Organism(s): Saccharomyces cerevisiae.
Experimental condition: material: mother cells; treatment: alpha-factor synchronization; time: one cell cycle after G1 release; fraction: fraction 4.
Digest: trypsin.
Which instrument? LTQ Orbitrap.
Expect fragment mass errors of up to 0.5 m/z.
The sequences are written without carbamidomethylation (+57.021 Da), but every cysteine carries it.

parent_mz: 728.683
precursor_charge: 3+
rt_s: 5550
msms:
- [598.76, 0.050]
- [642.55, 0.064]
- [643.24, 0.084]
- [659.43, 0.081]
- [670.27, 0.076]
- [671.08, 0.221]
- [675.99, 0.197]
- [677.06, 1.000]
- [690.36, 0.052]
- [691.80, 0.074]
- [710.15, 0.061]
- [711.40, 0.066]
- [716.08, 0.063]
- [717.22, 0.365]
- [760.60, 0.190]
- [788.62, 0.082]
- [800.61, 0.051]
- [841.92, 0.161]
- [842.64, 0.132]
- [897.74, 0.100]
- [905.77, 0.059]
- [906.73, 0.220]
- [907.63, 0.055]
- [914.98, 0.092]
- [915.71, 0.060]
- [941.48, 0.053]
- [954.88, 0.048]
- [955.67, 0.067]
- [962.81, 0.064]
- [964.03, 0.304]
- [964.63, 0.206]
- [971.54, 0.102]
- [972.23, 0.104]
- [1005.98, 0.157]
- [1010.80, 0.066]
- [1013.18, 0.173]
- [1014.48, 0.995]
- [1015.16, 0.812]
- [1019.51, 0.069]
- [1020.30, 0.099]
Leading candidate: GVTDEYHVFNDLEHFVEK(+6.02) (confidence 90%)
Mods: a heavy SILAC label on K18 | Chemical formula: C93[13C]6H140N24O32 | Theoretical neutral mass: 2183.0267 Da | Cleavages seen: 6 of 17 | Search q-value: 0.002 | Source protein: Monoglyceride lipase (YJU3, P28321) | Protein positions: 88-105 | Taxon: Saccharomyces cerevisiae | Precursor neutral mass: 2183.027 Da | Order not fixed by the main ion series: G1-V2, Y6-H7, F9-K18
Ion assignments: 642.55 (y_10^2), 643.24 (y_15^3), 677.06 (y_16^3), 691.80 (y_11^2), 760.60 (y_12^2 or b_13^2), 841.92 (y_13^2), 906.73 (y_14^2), 964.03 (y_15^2), 1014.48 (y_16^2)